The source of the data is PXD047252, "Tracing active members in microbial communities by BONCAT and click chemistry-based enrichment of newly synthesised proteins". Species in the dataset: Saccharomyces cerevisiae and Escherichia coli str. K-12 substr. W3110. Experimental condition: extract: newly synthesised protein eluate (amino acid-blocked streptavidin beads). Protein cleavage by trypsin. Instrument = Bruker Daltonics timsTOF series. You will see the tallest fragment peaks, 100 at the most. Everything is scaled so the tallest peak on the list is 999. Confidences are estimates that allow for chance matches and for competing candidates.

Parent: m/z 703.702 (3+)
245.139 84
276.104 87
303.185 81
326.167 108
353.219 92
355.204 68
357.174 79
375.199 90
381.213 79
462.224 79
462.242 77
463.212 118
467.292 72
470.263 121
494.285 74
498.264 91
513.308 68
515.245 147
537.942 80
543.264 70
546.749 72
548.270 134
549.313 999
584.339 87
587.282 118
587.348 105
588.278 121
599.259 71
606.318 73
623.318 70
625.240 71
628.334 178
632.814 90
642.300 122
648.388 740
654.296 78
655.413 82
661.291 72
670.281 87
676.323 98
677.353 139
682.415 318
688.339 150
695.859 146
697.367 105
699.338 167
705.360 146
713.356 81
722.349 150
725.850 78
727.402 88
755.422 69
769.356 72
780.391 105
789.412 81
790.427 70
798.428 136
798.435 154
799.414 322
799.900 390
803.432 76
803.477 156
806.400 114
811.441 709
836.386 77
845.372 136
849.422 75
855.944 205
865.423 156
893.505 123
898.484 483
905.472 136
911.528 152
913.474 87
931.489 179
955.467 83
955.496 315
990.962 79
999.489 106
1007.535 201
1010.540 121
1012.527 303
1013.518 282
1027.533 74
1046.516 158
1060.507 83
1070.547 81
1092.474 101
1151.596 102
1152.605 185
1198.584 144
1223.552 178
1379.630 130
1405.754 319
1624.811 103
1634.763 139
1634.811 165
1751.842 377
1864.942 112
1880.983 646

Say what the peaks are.
y4: 549.313
y5 +V: 648.388
y6 +Y: 811.441
y7 +S: 898.484
y8 +G: 955.496
y9 +G: 1012.527
y11 +DA: 1198.584
y15++: 799.414
y16++ +I: 855.944
y17++ +V: 905.472
y18 +A: 1880.983
b7: 755.422
b9 +GV: 911.528
b13++: 606.318
b4-H2O: 381.213
b9-H2O: 893.505
b15-H2O++: 722.349

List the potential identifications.
EVAVIKDGVDAGGSYVFVQR [99%]

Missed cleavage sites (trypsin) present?
The enzyme failed to cut after K6, giving a count of 1.

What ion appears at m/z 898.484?
The peak at m/z 898.484 is the ion y7, which here means the last 7 residues (SYVFVQR), charge 1+.